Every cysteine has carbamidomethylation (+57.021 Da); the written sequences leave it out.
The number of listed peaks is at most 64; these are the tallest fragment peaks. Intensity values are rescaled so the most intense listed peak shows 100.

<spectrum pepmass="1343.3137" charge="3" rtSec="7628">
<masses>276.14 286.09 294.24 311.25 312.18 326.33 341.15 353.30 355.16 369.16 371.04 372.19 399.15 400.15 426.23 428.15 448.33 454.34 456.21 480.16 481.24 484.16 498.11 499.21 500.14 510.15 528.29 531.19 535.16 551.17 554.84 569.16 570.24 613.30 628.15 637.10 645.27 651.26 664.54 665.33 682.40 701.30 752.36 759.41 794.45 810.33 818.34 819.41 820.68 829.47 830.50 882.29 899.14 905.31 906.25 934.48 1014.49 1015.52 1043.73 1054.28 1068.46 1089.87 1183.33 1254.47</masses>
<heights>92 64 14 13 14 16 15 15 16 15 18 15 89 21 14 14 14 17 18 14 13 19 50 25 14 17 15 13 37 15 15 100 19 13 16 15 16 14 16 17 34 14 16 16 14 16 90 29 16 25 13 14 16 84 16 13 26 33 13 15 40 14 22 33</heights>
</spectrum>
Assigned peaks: 276.14 [y2] | 818.34 [y8] | 905.31 [y9] | 1068.46 [y10] | 535.16 [y5] | 1254.47 [y12] | 1015.52 [b9] | 819.41 [y8 M+1] | 1183.33 [y11] | 665.33 [b6-H2O] | 906.25 [y9 M+1] | 448.33 [y4] | 1043.73 [y21++]
Peptide matches:
1. (carb)-DQLVALFNAANSGLSSPLTAADVTFGAVADYSPADSGDTR | less likely, 35%
Precursor neutral mass: 4026.919 Da

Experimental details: The sample was taken from Salmonella phage SPN3US. Cleavage enzyme: trypsin. The spectra were recorded on Orbitrap Fusion Lumos. Fragment tolerance: 0.5 m/z.